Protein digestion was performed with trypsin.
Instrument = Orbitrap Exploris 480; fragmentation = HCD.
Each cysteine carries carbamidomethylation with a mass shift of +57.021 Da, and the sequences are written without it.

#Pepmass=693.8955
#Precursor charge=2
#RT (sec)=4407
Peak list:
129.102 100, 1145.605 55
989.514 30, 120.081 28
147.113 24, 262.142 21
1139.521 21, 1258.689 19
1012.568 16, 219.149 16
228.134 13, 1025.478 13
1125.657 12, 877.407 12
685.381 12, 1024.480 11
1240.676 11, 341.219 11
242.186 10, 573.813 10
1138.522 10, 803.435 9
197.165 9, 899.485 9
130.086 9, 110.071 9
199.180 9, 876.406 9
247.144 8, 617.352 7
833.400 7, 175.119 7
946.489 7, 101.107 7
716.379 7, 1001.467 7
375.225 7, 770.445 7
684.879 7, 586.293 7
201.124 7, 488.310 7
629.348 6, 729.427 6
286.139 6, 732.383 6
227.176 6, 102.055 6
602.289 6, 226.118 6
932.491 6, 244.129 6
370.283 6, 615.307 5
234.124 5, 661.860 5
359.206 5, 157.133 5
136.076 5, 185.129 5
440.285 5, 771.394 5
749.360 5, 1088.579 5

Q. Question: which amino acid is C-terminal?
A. That is lysine (K).

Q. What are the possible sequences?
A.
- KIGVGSLDELIDK, probability 99%

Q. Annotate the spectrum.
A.
129.102: y1-H2O
1145.605: y11
989.514: y9
147.113: y1
262.142: y2
1258.689: y12
1012.568: b10
1125.657: b11
685.381: precursor-NH3^2
1240.676: b12
242.186: b2
899.485: b9
130.086: y1-NH3
617.352: y5
101.107: a1
375.225: y3
770.445: b8
488.310: y4
732.383: y6
102.055: imm(E)
932.491: y8
244.129: y2-H2O
1088.579: y10
Likely also present: ILNVLGSDNKLAE (2+), giving b2 227.176, b3 341.219, b4 440.285, y8 833.400, y9 946.489